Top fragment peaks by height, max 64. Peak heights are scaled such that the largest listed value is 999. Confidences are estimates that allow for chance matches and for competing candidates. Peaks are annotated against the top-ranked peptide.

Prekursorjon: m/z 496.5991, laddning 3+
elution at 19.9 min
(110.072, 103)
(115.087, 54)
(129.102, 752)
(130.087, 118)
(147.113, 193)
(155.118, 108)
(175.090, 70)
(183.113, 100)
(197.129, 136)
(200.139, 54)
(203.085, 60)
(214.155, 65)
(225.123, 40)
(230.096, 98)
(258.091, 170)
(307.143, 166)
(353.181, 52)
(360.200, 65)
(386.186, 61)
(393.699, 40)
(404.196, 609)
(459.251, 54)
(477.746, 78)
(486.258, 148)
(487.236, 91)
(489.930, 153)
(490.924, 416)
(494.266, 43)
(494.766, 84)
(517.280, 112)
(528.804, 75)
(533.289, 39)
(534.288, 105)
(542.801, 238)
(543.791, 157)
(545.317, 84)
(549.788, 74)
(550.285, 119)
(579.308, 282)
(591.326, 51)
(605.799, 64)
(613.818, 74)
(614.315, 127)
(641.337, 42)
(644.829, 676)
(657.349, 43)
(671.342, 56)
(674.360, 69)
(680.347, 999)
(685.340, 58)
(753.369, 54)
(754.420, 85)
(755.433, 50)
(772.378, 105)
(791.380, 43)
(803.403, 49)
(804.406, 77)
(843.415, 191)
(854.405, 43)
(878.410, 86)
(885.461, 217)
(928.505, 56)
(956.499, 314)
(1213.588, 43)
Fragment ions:
m/z 129.10: y1-H2O
m/z 130.09: y1-NH3
m/z 147.11: y1
m/z 175.09: internal AM-CO
m/z 183.11: b2-NH3
m/z 200.14: b2
m/z 203.09: internal AM
m/z 230.10: internal PC[Carbamidomethyl]-CO
m/z 258.09: internal PC[Carbamidomethyl]
m/z 307.14: y2
m/z 386.19: y3-H2O
m/z 404.20: y3
m/z 477.75: b9-NH3(2+)
m/z 486.26: b9(2+)
m/z 490.92: parent-NH3(3+)
m/z 517.28: y4
m/z 534.29: b10-NH3(2+)
m/z 542.80: b10(2+)
m/z 543.79: y9(2+)
m/z 579.31: y10(2+)
m/z 591.33: b11(2+)
m/z 644.83: y11(2+)
m/z 671.34: b12(2+)
m/z 680.35: y12(2+)
Best match: KAMAGQRVELPC[Carbamidomethyl]K
Confidence in the match: 0.99
Modified residues: carbamidomethylation on C12; Formula: C62H110N20O18S2; Error: +0.4 ppm; Matched intensity: 63%; Bond coverage: 8 of 12

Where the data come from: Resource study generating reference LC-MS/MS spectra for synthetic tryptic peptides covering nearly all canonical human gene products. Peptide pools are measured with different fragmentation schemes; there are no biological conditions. Conditions of this sample: run type: standard. The peptide ions were fragmented by HCD. These are synthetic peptides, not a digest.